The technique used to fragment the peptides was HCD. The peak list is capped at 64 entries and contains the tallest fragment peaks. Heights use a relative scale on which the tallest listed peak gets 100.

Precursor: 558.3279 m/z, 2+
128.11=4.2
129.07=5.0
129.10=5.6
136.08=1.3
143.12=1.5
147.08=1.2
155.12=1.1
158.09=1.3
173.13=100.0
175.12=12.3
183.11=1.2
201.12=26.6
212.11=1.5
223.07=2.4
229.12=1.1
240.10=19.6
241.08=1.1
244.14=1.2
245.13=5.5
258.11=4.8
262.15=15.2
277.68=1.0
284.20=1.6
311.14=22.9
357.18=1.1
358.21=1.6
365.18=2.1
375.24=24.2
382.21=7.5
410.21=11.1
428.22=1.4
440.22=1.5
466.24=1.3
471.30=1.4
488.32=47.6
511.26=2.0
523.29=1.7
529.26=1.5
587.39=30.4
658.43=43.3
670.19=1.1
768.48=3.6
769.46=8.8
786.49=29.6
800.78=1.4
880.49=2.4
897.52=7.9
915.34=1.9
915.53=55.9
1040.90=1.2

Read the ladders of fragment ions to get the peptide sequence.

The precursor ion (m/z 558.3279, charge 2+) has a neutral mass of 1114.641 Da.

Here is the y series, read from the C-terminus and starting from water plus a proton (19.018):
y1 175.12: +156.10 = R
y2 262.15: +87.03 = S
y3 375.24: +113.09 = L/I
y4 488.32: +113.08 = L/I
y5 587.39: +99.07 = V
y6 658.43: +71.04 = A
y7 786.49: +128.06 = Q
y8 915.53: +129.04 = E
Step from the last y ion to MH+: 200.12 = possibly L/I + S, or T + V (order not shown)

Reading from the N-terminal end, the b series starts at a proton (1.007):
b2 201.12: +200.11 = possibly L/I + S, or T + V (order not shown)
b 529.26: +328.14 = a gap, left open

Putting the steps together: <200.11>EQAVLLSR. This is not a full sequence. L stands for leucine or isoleucine, which have the same mass.

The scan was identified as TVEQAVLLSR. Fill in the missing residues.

The gap of 200.11 is TV, calculated 200.116.
The whole peptide comes to 1114.635 Da, against 1114.641 measured.

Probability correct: 99%
Fragment matches: 175.12 y1+ | 262.15 y2+ | 375.24 y3+ | 488.32 y4+ | 587.39 y5+ | 658.43 y6+ | 786.49 y7+ | 915.53 y8+ | 201.12 b2+ | 529.26 b5+ | 158.09 y1-NH3+ | 244.14 y2-H2O+ | 245.13 y2-NH3+ | 358.21 y3-NH3+ | 471.30 y4-NH3+ | 768.48 y7-H2O+ | 769.46 y7-NH3+ | 897.52 y8-H2O+ | 183.11 b2-H2O+ | 440.22 b4-H2O+ | 511.26 b5-H2O+ | 173.13 a2+ | 229.12 internal VE | 240.10 internal EQ-H2O | 258.11 internal EQ | 284.20 internal AVL | 428.22 internal VEQA